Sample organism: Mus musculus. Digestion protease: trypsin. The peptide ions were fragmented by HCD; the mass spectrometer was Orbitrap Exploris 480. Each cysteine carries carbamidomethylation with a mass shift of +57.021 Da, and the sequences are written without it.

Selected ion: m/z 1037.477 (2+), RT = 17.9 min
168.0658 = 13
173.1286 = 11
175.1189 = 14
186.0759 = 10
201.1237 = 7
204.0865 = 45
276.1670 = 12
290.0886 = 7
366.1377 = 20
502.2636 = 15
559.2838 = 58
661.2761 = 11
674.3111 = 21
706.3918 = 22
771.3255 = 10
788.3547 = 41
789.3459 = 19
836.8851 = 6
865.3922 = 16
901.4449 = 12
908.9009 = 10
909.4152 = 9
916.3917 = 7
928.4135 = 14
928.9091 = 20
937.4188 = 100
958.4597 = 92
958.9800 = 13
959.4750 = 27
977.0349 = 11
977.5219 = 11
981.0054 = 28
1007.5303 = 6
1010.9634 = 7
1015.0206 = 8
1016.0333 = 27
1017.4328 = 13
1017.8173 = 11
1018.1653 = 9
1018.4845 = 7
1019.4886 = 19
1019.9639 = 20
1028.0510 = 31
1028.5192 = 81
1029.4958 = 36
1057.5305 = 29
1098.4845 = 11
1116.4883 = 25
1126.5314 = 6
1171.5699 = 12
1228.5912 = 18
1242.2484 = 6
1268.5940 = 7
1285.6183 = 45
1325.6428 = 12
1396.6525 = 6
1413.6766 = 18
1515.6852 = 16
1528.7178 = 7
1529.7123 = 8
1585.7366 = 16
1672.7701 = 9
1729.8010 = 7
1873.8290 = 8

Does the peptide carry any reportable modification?
Negative.

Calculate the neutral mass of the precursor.
That works out to 2072.939 Da: (m/z − 1.00728) × 2.

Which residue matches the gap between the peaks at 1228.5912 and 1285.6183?
Gap 57.0271: glycine (G), residue mass 57.0215.

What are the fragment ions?
y1	175.1189
y2	276.1670
y4	502.2636
y5	559.2838
y6	674.3111
y7	788.3547
y8	901.4449
y9	958.4597
y10	1057.5305
y11	1171.5699
y12	1228.5912
y13	1285.6183
y14	1413.6766
y15	1528.7178
y16	1585.7366
y17	1672.7701
y17^2+	836.8851
y18	1729.8010
y18^2+	865.3922
y19^2+	908.9009
y20	1873.8290
y20^2+	937.4188
b2	201.1237
b8	661.2761
b9	789.3459
b12	1017.4328
b13	1116.4883
b17	1515.6852
y14-NH3	1396.6525
y20-H2O^2+	928.4135
y20-NH3^2+	928.9091
b9-H2O	771.3255
b13-H2O	1098.4845
b15-H2O	1268.5940
a2	173.1286
y15 isotope	1529.7123

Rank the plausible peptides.
TVGSGSGDQGGNVGLNDGPETR (99%)

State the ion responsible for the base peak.
For m/z 937.4188, the assignment is y20^2+: the last 20 residues (GSGSGDQGGNVGLNDGPETR), charge 2+.

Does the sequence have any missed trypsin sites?
Missed sites: 0.

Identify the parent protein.
Nucleolar MIF4G domain-containing protein 1 (Nom1, Q3UFM5), residues 101 to 122.

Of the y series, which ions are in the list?
y1, y2, y4, y5, y6, y7, y8, y9, y10, y11, y12, y13, y14, y15, y16, y17, y18, y19 and y20.